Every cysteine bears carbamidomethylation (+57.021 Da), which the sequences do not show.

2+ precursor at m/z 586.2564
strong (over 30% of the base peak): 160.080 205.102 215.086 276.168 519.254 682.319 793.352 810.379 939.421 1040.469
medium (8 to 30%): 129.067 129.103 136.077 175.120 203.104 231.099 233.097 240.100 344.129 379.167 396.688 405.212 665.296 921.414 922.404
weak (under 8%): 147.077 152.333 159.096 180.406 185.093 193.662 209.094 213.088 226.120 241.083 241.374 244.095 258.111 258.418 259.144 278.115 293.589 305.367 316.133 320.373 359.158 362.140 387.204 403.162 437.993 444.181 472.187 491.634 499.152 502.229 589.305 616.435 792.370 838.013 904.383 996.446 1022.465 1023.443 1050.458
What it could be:
#1 MTEQYNETR - 99%
Mods: none
Elemental formula: C47H74N14O19S
Monoisotopic mass: 1170.4975 Da
Mass error: +0.6 ppm
Bond coverage: 8 of 8
Residues the ladder does not order: none
Fragment ions:
mz,ion
939.421,y7
682.319,y5
810.379,y6
1040.469,y8
519.254,y4
205.102,a2
276.168,y2
215.086,b2-H2O
793.352,y6-NH3
233.097,b2
175.120,y1
396.688,y6-H2O^2+
405.212,y3
203.104,int(TE-CO)
344.129,b3-H2O
231.099,int(TE)
240.100,int(EQ-H2O)
136.077,imm Y
665.296,y5-NH3
921.414,y7-H2O
792.370,y6-H2O
502.229,y4-NH3
258.111,int(EQ)
1023.443,y8-NH3
278.115,int(YN)
359.158,int(TEQ)
213.088,int(TE-H2O)
1022.465,y8-H2O
259.144,y2-NH3
244.095,int(NE)
387.204,y3-H2O
472.187,b4-H2O
362.140,b3

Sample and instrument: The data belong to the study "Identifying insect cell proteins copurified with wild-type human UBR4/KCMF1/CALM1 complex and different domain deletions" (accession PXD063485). The sample comes from Trichoplusia ni. Recorded for this sample: strain: High Five cells; material: purified recombinant human UBR4/KCMF1/CALM1 complex with copurified insect proteins; extract: HisTrap affinity and size-exclusion purification. The peptides result from digestion with trypsin. The mass spectrometer used was Orbitrap Exploris 480, with HCD as the fragmentation method.